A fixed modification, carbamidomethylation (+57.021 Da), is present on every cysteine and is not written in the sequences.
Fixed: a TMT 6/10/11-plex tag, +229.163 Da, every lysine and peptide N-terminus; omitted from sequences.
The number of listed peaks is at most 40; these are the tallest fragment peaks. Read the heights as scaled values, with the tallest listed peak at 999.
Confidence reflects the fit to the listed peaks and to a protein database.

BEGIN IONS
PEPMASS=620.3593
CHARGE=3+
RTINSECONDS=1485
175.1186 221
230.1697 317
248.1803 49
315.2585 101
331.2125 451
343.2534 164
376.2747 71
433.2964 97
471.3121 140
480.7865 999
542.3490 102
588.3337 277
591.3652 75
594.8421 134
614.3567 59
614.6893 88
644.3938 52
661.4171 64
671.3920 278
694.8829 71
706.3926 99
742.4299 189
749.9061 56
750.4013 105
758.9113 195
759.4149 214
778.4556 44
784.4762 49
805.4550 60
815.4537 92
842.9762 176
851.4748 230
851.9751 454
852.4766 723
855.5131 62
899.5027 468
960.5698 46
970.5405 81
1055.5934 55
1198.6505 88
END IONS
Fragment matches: 175.1186 (y1 +R), 661.4171 (y3 +KE), 331.2125 (y3++), 960.5698 (y6 +ALD), 480.7865 (y6++), 594.8421 (y8++ +LD), 694.8829 (y10++ +AE), 758.9113 (y11++ +Q), 343.2534 (b1 +I), 471.3121 (b2 +Q), 542.3490 (b3 +A), 671.3920 (b4 +E), 784.4762 (b5 +L), 899.5027 (b6 +D), 970.5405 (b7 +A), 1198.6505 (b9 +LD), 778.4556 (b10++ +K), 842.9762 (b11++ +E), 644.3938 (y3-NH3), 759.4149 (y4-NH3), 749.9061 (y11-H2O++), 750.4013 (y11-NH3++), 315.2585 (a1), 614.3567 (p-H2O+++), 614.6893 (p-NH3+++), 230.1697 (whole tag)
Top hit: IQAELDALDKER (confidence 0.99)
PTMs: only the fixed ones | Chemical formula: C75[13C]8H141N19[15N]2O26 | Mass error: -0.3 ppm | Matched intensity: 65% | Protein match: Nuclear segregation protein (Bfr1)-like protein (CTHT_0030150, G0S3P7) | Position in protein: 207-218 | Taxon: Chaetomium thermophilum | Precursor neutral mass: 1858.056 Da
Another precursor seems to contribute: QLGVDIAEVDGTGK [z=3] - 376.2747 (y1), 433.2964 (y2), 591.3652 (y4), 706.3926 (y5), 742.4299 (b5), 805.4550 (y6), 855.5131 (b6), 1055.5934 (b8)

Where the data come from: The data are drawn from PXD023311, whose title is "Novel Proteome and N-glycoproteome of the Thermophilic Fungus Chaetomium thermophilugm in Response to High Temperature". Sample organism: Thermochaetoides thermophila. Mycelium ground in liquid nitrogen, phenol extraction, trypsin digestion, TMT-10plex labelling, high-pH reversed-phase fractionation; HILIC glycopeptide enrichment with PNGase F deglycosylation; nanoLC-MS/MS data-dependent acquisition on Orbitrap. Recorded for this sample: strain: CGMCC 3.17990; material: mycelium; medium: CCM medium; time: 3 days growth; temperature: 30, 50 and 55 °C mixed in one TMT set; fraction: 11. Peptides were generated by digestion with trypsin. Note that the data were acquired on Q Exactive Plus with HCD fragmentation.